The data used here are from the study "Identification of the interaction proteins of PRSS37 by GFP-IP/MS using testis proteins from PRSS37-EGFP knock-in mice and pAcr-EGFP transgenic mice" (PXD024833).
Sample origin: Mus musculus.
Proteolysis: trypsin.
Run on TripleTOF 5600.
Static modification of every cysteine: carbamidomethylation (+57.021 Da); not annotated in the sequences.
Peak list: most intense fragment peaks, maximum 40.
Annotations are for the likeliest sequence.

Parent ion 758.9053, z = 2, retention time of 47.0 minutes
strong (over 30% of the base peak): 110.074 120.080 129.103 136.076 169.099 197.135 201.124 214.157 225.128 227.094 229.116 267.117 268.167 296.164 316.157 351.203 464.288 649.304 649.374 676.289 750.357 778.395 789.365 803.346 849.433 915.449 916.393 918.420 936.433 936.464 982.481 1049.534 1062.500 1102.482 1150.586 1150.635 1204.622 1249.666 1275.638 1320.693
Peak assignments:
649.304,y_6
750.357,y_7 +T
849.433,y_8 +V
936.464,y_9 +S
1049.534,y_10 +L
1150.586,y_11 +T
1249.666,y_12 +V
1320.693,y_13 +A
268.167,b_3 +VPA
Candidate peptides: {"VPAVTLSVTSVAGCR": 0.99}
Calculated monoisotopic mass: 1515.8079 Da
Error: -7.8 ppm
Matched intensity: 29%
Precursor neutral mass: 1515.796 Da
Stretches of unproven order: V1-P2, S10-R15